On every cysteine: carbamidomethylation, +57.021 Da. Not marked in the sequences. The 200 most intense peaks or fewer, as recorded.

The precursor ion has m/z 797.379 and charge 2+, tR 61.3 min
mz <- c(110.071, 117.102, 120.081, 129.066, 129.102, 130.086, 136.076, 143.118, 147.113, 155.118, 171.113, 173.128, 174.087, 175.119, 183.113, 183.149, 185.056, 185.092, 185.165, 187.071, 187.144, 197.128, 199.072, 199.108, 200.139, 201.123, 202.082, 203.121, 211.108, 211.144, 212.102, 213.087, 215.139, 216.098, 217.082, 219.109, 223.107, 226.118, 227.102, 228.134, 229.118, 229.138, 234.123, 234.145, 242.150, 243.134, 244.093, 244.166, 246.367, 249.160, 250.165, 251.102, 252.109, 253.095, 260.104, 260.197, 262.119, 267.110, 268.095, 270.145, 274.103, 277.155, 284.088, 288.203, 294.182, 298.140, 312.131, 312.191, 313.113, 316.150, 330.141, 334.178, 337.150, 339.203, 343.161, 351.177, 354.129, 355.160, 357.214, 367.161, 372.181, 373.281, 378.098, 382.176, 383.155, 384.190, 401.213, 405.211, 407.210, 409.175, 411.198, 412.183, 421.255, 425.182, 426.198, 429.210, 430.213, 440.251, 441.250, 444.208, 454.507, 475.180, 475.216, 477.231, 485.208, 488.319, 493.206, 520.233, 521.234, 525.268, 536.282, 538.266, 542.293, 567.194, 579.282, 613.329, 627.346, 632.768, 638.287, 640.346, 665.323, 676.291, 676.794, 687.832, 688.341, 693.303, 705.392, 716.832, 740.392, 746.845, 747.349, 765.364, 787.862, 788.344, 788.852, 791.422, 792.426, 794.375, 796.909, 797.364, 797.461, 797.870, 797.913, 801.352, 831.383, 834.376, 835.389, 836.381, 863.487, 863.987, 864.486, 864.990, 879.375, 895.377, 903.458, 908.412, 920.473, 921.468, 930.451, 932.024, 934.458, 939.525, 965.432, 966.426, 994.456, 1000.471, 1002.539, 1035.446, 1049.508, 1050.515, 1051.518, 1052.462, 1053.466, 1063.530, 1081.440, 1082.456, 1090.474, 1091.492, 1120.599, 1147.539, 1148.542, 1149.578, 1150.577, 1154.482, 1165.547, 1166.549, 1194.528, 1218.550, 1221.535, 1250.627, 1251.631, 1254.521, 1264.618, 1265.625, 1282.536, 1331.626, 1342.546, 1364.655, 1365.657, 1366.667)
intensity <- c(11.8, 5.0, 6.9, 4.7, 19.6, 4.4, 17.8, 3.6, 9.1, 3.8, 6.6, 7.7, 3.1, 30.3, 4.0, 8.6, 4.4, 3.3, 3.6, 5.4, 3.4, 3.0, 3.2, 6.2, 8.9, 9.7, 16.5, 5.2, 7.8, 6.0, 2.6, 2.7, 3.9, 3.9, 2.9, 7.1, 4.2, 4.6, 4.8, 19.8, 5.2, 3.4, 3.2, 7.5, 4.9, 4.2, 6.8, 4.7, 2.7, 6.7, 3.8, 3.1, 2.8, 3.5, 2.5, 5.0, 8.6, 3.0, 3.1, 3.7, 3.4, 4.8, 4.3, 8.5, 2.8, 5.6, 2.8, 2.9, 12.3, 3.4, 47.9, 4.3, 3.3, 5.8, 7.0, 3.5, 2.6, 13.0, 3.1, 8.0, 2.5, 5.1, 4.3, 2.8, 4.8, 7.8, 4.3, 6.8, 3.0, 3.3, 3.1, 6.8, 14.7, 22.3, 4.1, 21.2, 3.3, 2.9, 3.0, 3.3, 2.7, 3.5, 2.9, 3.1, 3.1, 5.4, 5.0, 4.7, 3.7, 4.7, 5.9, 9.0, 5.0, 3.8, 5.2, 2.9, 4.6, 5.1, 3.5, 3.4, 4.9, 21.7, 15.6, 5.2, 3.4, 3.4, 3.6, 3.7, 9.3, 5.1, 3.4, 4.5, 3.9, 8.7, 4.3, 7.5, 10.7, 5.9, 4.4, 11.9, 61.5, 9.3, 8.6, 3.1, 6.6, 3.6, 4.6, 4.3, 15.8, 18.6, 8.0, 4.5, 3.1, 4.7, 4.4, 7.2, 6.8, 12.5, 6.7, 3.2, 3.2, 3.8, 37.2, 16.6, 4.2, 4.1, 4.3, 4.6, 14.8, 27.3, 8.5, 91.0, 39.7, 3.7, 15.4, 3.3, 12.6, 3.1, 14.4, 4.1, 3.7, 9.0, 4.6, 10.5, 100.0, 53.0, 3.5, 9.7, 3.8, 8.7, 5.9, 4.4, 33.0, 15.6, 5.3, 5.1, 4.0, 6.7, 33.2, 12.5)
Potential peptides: {"SNQVLSGNEEDFVR": 0.99}
PTMs: none
Elemental formula: C66H104N20O26
Theoretical neutral mass: 1592.7431 Da
Bond coverage: 11 of 13
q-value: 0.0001
From protein: Interleukin-6 receptor subunit beta (Il6st, Q00560)
Taxon: Mus musculus
Neutral mass: 1592.743 Da
Order not fixed by the main ion series: S1-N2, F12-V13
Explained peaks:
Imm-F 120.081
a2 174.087
y1 175.119
b2-NH3 185.056
b2 202.082
b3-H2O 312.131
b3-NH3 313.113
b3 330.141
internal-VLSG 357.214
a4 401.213
b4-H2O 411.198
b4-NH3 412.183
y3 421.255
b4 429.210
b4 isotope 430.213
b5-NH3 525.268
y4 536.282
b5 542.293
y5 665.323
y12-H2O++ 687.832
y6 794.375
y7 908.412
y8 965.432
y9-NH3 1035.446
y9 1052.462
y9 isotope 1053.466
y10-H2O 1147.539
y10-H2O isotope 1148.542
y10 1165.547
y10 isotope 1166.549
y11 1264.618
y11 isotope 1265.625
Apparently also in the isolation window: VQDTVEESSESILR [z=2] - b2 228.134, y2 288.203, b3 343.161, b4 444.208, y4 488.319, y7 791.422, y8 920.473, y9 1049.508, y12 1364.655

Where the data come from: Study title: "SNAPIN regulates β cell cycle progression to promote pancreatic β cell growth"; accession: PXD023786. Sample: Mus musculus. The sample: strain: Min6; material: pancreatic beta cell line cells; treatment: anti-Flag pull-down; extract: Flag immunoprecipitation eluate. Digestion enzyme: trypsin. Acquired on Orbitrap Fusion Lumos with HCD.